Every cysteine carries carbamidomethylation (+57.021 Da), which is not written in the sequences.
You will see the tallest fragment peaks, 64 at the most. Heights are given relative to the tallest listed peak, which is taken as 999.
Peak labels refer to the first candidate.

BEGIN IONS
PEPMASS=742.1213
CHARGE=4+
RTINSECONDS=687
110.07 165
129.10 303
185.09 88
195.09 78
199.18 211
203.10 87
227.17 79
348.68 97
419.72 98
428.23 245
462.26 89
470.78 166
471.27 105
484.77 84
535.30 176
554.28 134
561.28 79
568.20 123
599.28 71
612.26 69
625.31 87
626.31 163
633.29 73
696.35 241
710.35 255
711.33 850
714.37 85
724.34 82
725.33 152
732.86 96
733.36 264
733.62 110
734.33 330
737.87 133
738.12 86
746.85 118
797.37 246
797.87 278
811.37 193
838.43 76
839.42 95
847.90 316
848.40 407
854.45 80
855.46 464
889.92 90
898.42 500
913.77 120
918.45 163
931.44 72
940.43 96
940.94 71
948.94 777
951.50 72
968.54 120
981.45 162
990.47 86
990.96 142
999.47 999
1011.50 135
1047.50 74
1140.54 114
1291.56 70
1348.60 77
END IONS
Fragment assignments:
- y4, 554.28
- y5 +A, 625.31
- y6 +A, 696.35
- y6++, 348.68
- y7 +D, 811.37
- y9 +TV, 1011.50
- y10 +E, 1140.54
- y13++ +TNH, 746.85
- y14++ +T, 797.37
- y15++ +T, 847.90
- y16++ +T, 898.42
- y16+++, 599.28
- y17++ +T, 948.94
- y18++ +T, 999.47
- y24+++, 913.77
- b2 +LL, 227.17
- b7, 855.46
- b7++, 428.23
- b8 +I, 968.54
- b8++, 484.77
- b9++ +T, 535.30
- y16-NH3++, 889.92
- y17-NH3++, 940.43
- y18-H2O++, 990.47
- y18-NH3++, 990.96
- y19-NH3++, 1047.50
- b7-NH3, 838.43
- b7-NH3++, 419.72
- a2, 199.18
- parent-NH3++++, 737.87
- int. TT-H2O, 185.09
- int. TT, 203.10
- Imm-H, 110.07
- parent-NH3++++ M+1, 738.12
- y14++ M+1, 797.87
- y15++ M+1, 848.40
ID: LLKEEQNITTTTTTNHETVDAANQHR
Est. probability: 99%
Calculated monoisotopic mass: 2964.4537 Da
Precursor mass error: +0.8 ppm
Matched intensity: 63%
Backbone bonds with an ion: 14 of 25
Measured neutral mass: 2964.456 Da
Stretches of unproven order: K3-N7, T14-H16, T18-V19, N23-R26

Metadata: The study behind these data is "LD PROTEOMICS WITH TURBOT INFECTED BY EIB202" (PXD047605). The analysed material came from Scophthalmus maximus. Recorded for this sample: material: liver lipid droplets; time: 48 hours post-injection; treatment: PBS injection (control). Proteolysis was carried out with trypsin. MS/MS on Q Exactive HF, fragmentation by HCD.